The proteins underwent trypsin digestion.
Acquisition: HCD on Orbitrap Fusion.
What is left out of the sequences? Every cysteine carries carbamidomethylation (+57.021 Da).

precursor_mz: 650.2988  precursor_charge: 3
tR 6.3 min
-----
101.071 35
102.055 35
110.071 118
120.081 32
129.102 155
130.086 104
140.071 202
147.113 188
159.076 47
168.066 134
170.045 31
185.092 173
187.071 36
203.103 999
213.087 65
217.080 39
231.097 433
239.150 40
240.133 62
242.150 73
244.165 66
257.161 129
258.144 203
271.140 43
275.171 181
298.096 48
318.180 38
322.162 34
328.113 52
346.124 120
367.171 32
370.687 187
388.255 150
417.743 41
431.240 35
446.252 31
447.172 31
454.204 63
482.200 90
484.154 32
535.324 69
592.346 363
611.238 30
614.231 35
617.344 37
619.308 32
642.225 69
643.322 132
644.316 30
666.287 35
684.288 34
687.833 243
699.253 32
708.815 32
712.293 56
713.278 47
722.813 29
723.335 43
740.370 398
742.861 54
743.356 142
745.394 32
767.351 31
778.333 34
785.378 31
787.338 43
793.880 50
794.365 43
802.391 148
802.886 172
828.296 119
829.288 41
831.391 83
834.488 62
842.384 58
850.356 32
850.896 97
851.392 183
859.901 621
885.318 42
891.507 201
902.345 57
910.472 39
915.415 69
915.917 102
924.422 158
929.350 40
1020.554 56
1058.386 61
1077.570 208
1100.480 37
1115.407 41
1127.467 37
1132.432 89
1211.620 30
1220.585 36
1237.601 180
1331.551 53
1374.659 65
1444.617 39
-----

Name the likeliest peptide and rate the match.
  TEDTQHCGEGK[GG]GFLQK (prob. 0.99)

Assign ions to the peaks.
| m/z | ion |
|---|---|
| 147.113 | y1 |
| 275.171 | y2 |
| 388.255 | y3 |
| 535.324 | y4 |
| 592.346 | y5 |
| 834.488 | y6 |
| 417.743 | y6^2 |
| 891.507 | y7 |
| 446.252 | y7^2 |
| 1020.554 | y8 |
| 1077.570 | y9 |
| 1237.601 | y10 |
| 619.308 | y10^2 |
| 1374.659 | y11 |
| 687.833 | y11^2 |
| 802.391 | y13^2 |
| 859.901 | y14^2 |
| 924.422 | y15^2 |
| 231.097 | b2 |
| 346.124 | b3 |
| 447.172 | b4 |
| 712.293 | b6 |
| 929.350 | b8 |
| 1058.386 | b9 |
| 1115.407 | b10 |
| 129.102 | y1-H2O |
| 130.086 | y1-NH3 |
| 257.161 | y2-H2O |
| 258.144 | y2-NH3 |
| 1220.585 | y10-NH3 |
| 742.861 | y12-H2O^2 |
| 743.356 | y12-NH3^2 |
| 793.880 | y13-NH3^2 |
| 850.896 | y14-H2O^2 |
| 851.392 | y14-NH3^2 |
| 915.415 | y15-H2O^2 |
| 915.917 | y15-NH3^2 |
| 213.087 | b2-H2O |
| 328.113 | b3-H2O |
| 203.103 | a2 |
| 159.076 | GE-CO internal |
| 187.071 | GE internal |
| 217.080 | DT internal |
| 242.150 | LQ internal |
| 298.096 | HC internal |
| 318.180 | GFL internal |
| 367.171 | TQH internal |
| 482.200 | DTQH internal |
| 101.071 | immonium Q |
| 102.055 | immonium E |
| 110.071 | immonium H |
| 120.081 | immonium F |
| 802.886 | y13^2 13C |

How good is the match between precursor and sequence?
A theoretical m/z of 650.2988 puts the error at 0.0 ppm.

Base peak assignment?
m/z 203.103 is due to a2, that is, the first 2 residues (TE), charge 1+, minus CO.

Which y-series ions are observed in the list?
y1, y2, y3, y4, y5, y6, y7, y8, y9, y10, y11, y13, y14 and y15.